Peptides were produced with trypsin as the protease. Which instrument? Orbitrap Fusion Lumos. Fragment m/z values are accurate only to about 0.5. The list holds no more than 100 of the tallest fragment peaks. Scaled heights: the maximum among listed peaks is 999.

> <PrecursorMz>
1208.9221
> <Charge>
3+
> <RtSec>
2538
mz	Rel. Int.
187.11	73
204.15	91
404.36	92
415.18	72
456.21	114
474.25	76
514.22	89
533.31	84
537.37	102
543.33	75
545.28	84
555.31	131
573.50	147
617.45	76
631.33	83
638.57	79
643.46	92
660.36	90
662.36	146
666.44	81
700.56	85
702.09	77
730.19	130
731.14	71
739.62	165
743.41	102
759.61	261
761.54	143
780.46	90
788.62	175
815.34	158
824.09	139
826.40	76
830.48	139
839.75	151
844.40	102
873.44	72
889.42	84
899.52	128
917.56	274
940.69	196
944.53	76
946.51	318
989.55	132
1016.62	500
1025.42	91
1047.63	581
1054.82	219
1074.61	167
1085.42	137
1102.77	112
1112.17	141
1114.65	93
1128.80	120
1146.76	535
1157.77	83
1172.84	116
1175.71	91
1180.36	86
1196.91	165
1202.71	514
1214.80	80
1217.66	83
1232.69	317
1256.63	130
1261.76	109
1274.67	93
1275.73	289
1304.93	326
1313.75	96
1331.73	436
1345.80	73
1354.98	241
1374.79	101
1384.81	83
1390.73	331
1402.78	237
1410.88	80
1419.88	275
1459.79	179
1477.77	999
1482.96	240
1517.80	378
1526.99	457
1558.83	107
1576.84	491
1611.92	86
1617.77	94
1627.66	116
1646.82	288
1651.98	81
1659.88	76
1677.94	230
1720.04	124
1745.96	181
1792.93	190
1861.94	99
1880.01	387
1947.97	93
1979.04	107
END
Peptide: SVGETVSKEVSEVADEVSDTVSDEVTGKVEETVGK
Probability: 99%
Next best: none close
Calculated monoisotopic mass: 3623.7425 Da; Error: +0.5 ppm; Explained intensity: 76%; Bonds covered: 29 of 34; Order taken from the database: S1-V2, G3-T5, T32-V33, G34-K35
Identified fragments: 1477.77 y14; 1047.63 y10; 1146.76 y11; 1202.71 parent-18^3+; 1016.62 b10; 1576.84 y15; 1526.99 y29^2+; 1331.73 b13; 1880.01 y18; 1517.80 b15; 1390.73 y13; 1304.93 y25^2+; 946.51 y9; 1232.69 b12; 1275.73 y12; 1646.82 b16; 917.56 b9; 759.61 b15^2+; 1354.98 y26^2+; 1402.78 b14; 1677.94 y16; 1054.82 y20^2+; 940.69 y18^2+; 1792.93 y17; 1745.96 b17; 1459.79 y14-18; 788.62 b8; 1074.61 b21^2+ or b31^3+; 739.62 y14^2+; 839.75 y16^2+; 573.50 b6; 662.36 y6; 761.54 y7; 1112.17 y21^2+; 824.09 b16^2+; 555.31 b6-18; 899.52 b9-18; 1720.04 y33^2+; 456.21 b5-18; 1261.76 y24^2+; 1979.04 y19; 1558.83 y15-18; 743.41 y7-18; 1374.79 a14; 1861.94 y18-18; 1313.75 b13-18; 1947.97 b19; 404.36 y4; 204.15 y2; 1175.71 b23^2+; 660.36 b7; 533.31 y5; 889.42 y8; 1384.81 b14-18; 666.44 b13^2+; 638.57 y12^2+; 702.09 b14^2+; 474.25 b5; 1659.88 y16-18; 543.33 b11-18^2+; 1345.80 y26-18^2+; 873.44 b17^2+